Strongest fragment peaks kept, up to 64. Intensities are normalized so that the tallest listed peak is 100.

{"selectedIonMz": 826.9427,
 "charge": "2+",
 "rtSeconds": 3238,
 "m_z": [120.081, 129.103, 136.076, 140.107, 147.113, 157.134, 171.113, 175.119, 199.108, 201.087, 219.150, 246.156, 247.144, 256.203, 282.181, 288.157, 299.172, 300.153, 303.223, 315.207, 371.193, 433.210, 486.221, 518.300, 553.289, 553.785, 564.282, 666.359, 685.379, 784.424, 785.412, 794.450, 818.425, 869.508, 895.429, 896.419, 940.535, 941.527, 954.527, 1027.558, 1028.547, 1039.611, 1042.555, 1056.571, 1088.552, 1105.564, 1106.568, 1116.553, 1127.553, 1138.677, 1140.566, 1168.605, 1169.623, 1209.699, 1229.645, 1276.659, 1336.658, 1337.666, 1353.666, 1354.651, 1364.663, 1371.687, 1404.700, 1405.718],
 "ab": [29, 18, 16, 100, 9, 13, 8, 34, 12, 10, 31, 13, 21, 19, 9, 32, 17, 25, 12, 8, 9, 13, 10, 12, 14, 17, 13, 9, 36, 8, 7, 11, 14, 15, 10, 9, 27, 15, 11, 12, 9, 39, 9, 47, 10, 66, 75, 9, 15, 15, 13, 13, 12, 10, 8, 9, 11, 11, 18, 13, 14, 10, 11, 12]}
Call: AEAGDAVVAK[+56.0262]PGVWAR
Chance of being right: 0.90
Formula: C74H117N21O22 | Calculated mass: 1651.8682 Da | Backbone bonds with an ion: 9 of 15 | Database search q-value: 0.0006 | Protein: Mitochondrial import inner membrane translocase subunit Tim29 (TIMM29, Q9BSF4) | Location: 15-30 | Protein's organism: Homo sapiens | Order not fixed by the main ion series: A1-E2, A3-D5, P11-W14
Peak labels:
175.12 y1+
201.09 b2+
246.16 y2+
685.38 y6+
818.43 p-NH3++
869.51 y7+
940.54 y8+
1039.61 y9+
1105.56 b12-NH3+
1106.57 b12-NH3+ isotope
1138.68 y10+
1209.70 y11+

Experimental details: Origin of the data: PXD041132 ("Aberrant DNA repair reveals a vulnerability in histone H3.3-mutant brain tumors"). Source organism: Homo sapiens. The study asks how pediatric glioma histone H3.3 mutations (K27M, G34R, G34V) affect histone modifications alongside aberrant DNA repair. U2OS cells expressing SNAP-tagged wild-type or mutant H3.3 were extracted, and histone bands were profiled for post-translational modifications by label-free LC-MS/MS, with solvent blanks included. Sample conditions: strain: U2OS; material: cells (histone gel bands from total extract). The proteins underwent trypsin digestion. MS2 spectra: HCD, acquired on Q Exactive HF.